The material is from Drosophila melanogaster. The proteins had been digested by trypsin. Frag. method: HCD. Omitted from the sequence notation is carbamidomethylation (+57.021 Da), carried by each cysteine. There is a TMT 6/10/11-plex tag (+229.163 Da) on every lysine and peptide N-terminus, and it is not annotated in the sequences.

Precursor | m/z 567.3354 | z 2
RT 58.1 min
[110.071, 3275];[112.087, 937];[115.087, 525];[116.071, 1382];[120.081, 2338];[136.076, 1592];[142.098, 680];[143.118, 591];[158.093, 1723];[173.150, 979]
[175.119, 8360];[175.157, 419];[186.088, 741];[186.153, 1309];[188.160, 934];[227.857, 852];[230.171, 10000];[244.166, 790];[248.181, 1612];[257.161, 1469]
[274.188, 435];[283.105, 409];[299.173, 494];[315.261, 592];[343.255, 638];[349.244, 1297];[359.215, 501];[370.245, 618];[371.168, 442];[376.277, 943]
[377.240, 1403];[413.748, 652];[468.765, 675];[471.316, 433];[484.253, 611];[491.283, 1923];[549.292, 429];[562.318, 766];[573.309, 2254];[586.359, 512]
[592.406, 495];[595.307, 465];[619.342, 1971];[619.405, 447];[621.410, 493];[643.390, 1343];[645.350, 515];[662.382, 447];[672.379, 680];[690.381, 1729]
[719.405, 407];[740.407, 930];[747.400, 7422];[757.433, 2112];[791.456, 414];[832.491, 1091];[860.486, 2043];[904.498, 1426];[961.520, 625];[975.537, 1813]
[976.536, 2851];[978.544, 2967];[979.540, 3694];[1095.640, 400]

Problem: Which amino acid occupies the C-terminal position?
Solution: Arginine (R).

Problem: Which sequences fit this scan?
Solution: FNAGAGIVR (very strong, 99%)

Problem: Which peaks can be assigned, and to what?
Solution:
112.087: R-NH3 immonium
120.081: F immonium
158.093: y1-NH3
175.119: y1
186.088: int(NA)
230.171: intact tag
257.161: y2-NH3
274.188: y2
299.173: int(GAGI)
349.244: a1
370.245: y3-NH3
377.240: b1
491.283: b2
562.318: b3
619.342: b4
643.390: y7
662.382: a5
690.381: b5
719.405: a6
740.407: y8-NH3
747.400: b6
757.433: y8
832.491: a7
860.486: b7

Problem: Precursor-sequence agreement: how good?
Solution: The calculated m/z equals 567.3351; accordingly, the error equals +0.6 ppm.

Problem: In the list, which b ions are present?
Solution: b1, b2, b3, b4, b5, b6 and b7.